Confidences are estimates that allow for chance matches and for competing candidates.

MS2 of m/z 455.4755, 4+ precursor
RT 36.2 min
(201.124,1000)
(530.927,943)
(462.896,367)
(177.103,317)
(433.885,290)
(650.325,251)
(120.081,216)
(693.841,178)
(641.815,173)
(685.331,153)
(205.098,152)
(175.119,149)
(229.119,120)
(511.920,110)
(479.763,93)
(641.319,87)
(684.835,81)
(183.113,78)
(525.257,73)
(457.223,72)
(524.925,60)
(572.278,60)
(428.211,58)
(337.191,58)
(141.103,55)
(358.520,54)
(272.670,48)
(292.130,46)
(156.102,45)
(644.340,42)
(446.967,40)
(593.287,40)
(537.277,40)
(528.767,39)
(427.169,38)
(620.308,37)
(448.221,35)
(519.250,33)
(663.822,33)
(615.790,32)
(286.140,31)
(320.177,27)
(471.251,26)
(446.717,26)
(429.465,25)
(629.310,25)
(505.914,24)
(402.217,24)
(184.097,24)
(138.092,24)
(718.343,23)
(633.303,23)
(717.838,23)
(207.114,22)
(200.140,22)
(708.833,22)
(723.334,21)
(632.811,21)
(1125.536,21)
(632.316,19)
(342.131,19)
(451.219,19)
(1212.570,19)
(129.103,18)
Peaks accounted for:
imm F	120.08
y1	175.12
int GF-CO	177.10
a2	201.12
int GF	205.10
b2	229.12
y4++	272.67
b3	286.14
int GFS	292.13
y7+++	320.18
y5++	337.19
int PED	342.13
y8+++	358.52
y10+++	433.89
precursor-NH3++++	451.22
y11+++	462.90
y7-NH3++	471.25
y7++	479.76
y12+++	511.92
y8-NH3++	528.77
y13+++	530.93
y8++	537.28
y9-NH3++	593.29
y10-H2O++	641.32
y10-NH3++	641.82
y10++	650.33
y11-H2O++	684.84
y11-NH3++	685.33
y11++	693.84
Rank 1: N(deam)LGFSPEDREENVRR
Posterior probability: 0.99
Alternative assignments: none found
Molecular formula: C75H119N25O28; Calculated monoisotopic mass: 1817.8656 Da; Mass error: +4.0 ppm; Precursor neutral mass: 1817.873 Da

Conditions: organism=Homo sapiens. Digestion enzyme: trypsin. Acquired with HCD fragmentation.